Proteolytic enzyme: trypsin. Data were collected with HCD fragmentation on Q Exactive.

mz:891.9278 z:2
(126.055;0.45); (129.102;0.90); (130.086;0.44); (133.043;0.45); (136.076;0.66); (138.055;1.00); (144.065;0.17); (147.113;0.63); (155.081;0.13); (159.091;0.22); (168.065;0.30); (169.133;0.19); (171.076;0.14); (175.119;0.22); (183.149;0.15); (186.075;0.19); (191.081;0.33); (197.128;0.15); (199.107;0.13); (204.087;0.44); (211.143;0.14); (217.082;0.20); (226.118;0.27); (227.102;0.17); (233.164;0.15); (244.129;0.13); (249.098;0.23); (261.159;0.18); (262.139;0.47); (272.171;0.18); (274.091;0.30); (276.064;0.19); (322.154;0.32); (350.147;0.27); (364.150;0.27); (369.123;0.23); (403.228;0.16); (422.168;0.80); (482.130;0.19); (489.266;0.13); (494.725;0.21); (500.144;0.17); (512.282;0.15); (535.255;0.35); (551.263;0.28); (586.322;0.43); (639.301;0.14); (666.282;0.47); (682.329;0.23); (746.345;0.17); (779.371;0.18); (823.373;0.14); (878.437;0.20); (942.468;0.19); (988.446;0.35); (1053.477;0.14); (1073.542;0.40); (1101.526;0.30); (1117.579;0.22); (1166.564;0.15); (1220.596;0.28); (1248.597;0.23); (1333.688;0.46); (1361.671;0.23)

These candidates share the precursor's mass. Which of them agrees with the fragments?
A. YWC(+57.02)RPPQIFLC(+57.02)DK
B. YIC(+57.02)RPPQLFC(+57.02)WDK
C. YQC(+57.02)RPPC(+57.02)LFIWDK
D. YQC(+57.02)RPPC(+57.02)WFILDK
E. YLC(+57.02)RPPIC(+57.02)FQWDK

A (YWC(+57.02)RPPQIFLC(+57.02)DK).

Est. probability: 99%
Interpreted peaks: y1-H2O at 129.102 | y1-NH3 at 130.086 | immonium C(cam) at 133.043 | immonium Y at 136.076 | y1 at 147.113 | immonium W at 159.091 | y2-H2O at 244.129 | y2 at 262.139 | a2 at 322.154 | b2 at 350.147 | y3 at 422.168 | b7 2+ at 494.725 | y4 at 535.255 | b8 2+ at 551.263 | b4 at 666.282 | y5 at 682.329 | b7 at 988.446 | b8 at 1101.526 | y9 at 1117.579 | a9 at 1220.596 | b9 at 1248.597 | a10 at 1333.688 | b10 at 1361.671